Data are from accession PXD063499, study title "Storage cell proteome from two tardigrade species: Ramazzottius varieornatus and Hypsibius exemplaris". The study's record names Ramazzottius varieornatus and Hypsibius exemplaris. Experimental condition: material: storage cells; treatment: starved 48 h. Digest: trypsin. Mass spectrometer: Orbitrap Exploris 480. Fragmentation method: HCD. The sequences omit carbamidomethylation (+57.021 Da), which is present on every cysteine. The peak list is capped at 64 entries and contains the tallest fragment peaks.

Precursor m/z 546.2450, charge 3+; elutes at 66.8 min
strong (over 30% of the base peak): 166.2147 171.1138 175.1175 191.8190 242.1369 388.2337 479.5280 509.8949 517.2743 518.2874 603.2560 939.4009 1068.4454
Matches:
- GLNFHEDCFENVR (prob. 99%)
Modified residues: only the fixed ones
Calculated mass: 1635.7100 Da
Precursor error: +1.9 ppm
Explained intensity: 66%
Backbone bonds with an ion: 7 of 12
Protein: LIM zinc-binding domain-containing protein (RvY_01241-1, A0A1D1UJ62)
Location: 307-319
Annotation: 171.1138 b2; 175.1175 y1; 388.2337 y3; 517.2743 y4; 603.2560 y9++; 939.4009 y7; 1068.4454 y8